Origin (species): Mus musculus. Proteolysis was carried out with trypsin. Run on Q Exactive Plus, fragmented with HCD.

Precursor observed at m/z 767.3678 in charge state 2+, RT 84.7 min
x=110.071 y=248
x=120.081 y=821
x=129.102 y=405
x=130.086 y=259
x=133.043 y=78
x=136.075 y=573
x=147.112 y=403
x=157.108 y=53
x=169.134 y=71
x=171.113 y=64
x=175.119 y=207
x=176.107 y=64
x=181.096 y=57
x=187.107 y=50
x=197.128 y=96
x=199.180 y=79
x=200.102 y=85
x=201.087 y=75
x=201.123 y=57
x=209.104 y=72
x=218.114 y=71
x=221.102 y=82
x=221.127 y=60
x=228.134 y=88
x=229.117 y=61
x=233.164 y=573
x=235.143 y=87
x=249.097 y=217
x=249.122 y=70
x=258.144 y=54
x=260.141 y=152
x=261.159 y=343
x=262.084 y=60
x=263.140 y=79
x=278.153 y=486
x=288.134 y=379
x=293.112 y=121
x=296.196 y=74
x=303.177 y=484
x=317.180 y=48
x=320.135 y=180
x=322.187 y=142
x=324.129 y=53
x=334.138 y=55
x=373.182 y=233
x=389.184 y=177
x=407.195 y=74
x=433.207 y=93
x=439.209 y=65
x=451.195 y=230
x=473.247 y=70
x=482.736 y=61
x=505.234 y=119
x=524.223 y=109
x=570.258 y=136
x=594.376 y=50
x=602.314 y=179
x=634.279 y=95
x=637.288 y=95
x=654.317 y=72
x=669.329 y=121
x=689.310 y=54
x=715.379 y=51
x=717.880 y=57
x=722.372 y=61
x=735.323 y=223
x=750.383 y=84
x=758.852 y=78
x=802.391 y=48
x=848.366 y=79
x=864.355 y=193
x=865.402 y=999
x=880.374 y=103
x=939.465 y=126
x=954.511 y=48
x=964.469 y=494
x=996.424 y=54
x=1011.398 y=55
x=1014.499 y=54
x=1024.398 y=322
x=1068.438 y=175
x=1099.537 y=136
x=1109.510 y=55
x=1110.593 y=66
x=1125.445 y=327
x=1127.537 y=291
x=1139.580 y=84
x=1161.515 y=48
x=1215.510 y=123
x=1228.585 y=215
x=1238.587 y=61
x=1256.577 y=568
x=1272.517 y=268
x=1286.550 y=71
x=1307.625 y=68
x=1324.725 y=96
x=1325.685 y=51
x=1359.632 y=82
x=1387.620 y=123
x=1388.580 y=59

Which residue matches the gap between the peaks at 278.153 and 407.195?
The two peaks differ by 129.042; this matches glutamate (E), residue mass 129.043.

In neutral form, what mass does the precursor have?
1532.721 Da. Working: subtract the proton mass 1.00728 from the m/z, then multiply by 2.

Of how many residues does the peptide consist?
12 residues in total.

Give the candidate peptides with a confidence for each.
RTN(+0.98)YTIDVYEMK (confidence 98%)

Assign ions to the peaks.
129.102  y(1)-H2O
130.086  y(1)-NH3
136.075  Y immonium
147.112  y(1)
260.141  y(2)-H2O
278.153  y(2)
373.182  b(3)
389.184  y(3)-H2O
407.195  y(3)
433.207  b(7)^2+
482.736  b(8)^2+
570.258  y(4)
637.288  b(5)
669.329  y(5)
689.310  y(11)^2+
750.383  b(6)
758.852  prec-NH3^2+
848.366  b(7)-NH3
865.402  b(7)
964.469  b(8)
1099.537  a(9)
1109.510  b(9)-H2O
1127.537  b(9)
1228.585  a(10)
1256.577  b(10)
1387.620  b(11)

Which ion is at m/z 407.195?
m/z 407.195 corresponds to y(3), i.e. the last 3 residues (EMK), charge 1+.

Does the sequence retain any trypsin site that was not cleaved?
The count is 1, after R1.

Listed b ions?
b3, b5, b6, b7, b8, b9, b10 and b11.

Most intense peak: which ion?
At m/z 865.402 the ion is b(7), which denotes the first 7 residues (RTNYTID), charge 1+.